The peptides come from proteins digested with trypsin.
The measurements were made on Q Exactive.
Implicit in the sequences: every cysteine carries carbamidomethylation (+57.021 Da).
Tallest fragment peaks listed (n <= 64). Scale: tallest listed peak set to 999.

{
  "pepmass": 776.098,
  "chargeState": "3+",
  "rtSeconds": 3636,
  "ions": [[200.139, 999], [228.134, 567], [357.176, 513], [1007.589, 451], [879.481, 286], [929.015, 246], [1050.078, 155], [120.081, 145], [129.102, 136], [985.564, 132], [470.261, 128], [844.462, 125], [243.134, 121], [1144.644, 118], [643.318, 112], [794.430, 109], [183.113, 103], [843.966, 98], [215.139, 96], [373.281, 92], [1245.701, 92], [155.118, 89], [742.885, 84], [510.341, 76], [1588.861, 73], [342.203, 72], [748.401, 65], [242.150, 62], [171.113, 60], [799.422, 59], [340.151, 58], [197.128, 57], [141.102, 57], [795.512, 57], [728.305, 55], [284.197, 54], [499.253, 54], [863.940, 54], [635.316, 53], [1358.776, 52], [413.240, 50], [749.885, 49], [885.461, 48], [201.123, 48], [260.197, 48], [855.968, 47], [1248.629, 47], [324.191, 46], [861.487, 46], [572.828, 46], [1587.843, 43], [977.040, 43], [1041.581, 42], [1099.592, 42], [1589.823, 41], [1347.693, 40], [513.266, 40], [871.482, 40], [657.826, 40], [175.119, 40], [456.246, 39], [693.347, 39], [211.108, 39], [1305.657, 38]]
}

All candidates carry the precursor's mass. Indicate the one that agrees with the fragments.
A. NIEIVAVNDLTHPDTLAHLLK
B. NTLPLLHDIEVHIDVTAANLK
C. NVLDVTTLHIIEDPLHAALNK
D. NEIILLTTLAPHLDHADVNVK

A, NIEIVAVNDLTHPDTLAHLLK.

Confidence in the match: very strong, 99%
Marked peaks: 260.197 y2, 373.281 y3, 510.341 y4, 795.512 y7, 1007.589 y9, 1144.644 y10, 572.828 y10^2, 1245.701 y11, 1358.776 y12, 1587.843 y14, 794.430 y14^2, 843.966 y15^2, 879.481 y16^2, 929.015 y17^2, 985.564 y18^2, 1050.078 y19^2, 228.134 b2, 357.176 b3, 470.261 b4, 129.102 y1-H2O, 977.040 y18-NH3^2, 211.108 b2-NH3, 340.151 b3-NH3, 200.139 a2, 171.113 int VA, 197.128 int LT-H2O, 215.139 int LT, 243.134 int IE, 284.197 int IVA, 324.191 int EIV-H2O, 342.203 int EIV, 413.240 int EIVA, 635.316 int PDTLAH, 844.462 y15^2 iso1